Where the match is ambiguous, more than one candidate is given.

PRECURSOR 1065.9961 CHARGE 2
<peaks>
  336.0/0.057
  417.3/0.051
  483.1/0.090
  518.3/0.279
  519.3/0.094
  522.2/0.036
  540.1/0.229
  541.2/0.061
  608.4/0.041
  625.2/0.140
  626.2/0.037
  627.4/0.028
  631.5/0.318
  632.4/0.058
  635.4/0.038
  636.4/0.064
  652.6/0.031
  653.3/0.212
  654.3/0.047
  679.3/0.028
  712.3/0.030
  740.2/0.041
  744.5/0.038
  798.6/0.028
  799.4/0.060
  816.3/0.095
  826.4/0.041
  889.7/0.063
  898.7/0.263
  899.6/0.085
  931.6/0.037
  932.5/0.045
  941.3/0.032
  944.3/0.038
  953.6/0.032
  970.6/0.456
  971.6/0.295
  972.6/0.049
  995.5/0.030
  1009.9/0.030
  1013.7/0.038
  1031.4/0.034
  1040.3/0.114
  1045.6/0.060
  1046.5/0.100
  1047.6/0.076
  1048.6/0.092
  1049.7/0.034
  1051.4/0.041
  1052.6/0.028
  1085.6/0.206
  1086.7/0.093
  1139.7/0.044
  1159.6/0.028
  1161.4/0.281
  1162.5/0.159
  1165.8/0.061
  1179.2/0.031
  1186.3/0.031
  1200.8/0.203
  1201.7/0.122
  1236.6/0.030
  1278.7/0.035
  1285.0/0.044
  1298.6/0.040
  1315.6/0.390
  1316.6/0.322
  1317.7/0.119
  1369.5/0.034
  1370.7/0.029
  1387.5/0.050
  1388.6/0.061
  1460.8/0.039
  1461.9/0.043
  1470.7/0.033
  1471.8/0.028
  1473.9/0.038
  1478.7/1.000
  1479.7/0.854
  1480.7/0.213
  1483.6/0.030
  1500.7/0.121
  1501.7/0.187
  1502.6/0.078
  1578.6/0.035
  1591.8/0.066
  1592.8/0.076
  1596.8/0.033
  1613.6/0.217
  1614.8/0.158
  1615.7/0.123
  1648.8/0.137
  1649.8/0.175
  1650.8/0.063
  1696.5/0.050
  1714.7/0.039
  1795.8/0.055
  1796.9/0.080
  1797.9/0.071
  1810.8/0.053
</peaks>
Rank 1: (cam)-YDFGIYDDDPEIITLER
Confidence: possible, 60%
Other candidates: YD(cam)FGIYDDDPEIITLER (unlikely, 10%)
The doubt is over which residue is modified.
Measured neutral mass: 2129.978 Da
Matched peaks, assuming the first: b_2 336.0, y_3 417.3, b_3 483.1, y_4 518.3, y_4 isotope 519.3, b_4-H2O 522.2, b_4 540.1, b_4 isotope 541.2, a_5 625.2, y_5 631.5, y_5 isotope 632.4, b_5-H2O 635.4, b_5 653.3, b_5 isotope 654.3, y_6 744.5, b_6 816.3, y_15 2+ 898.7, y_8-NH3 953.6, y_8 970.6, y_8 isotope 971.6, b_8 1046.5, b_8 isotope 1047.6, y_9 1085.6, y_9 isotope 1086.7, b_9 1161.4, b_9 isotope 1162.5, y_10 1200.8, y_10 isotope 1201.7, y_11-NH3 1298.6, y_11 1315.6, y_11 isotope 1316.6, b_11-H2O 1369.5, b_11-H2O isotope 1370.7, b_11 1387.5, y_12-H2O 1460.8, y_12-H2O isotope 1461.9, y_12 1478.7, y_12 isotope 1479.7, b_12 1500.7, y_13 1591.8, y_13 isotope 1592.8, b_13 1613.6, b_13 isotope 1614.8, y_14 1648.8, b_14 1714.7, y_15 1795.8

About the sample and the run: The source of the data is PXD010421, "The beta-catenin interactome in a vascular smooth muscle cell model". Sample species: Rattus norvegicus. Sample conditions: strain: A10 (ATCC CRL-1476); material: aortic vascular smooth muscle cells; medium: high glucose DMEM with 10% fetal bovine serum; treatment: rabbit serum control pull-down; extract: immunoprecipitate eluate. Enzyme used for proteolysis: trypsin. Precursors were fragmented using CID; instrument: LTQ Orbitrap Elite. Low-resolution MS/MS; allow 0.5 m/z on fragment masses.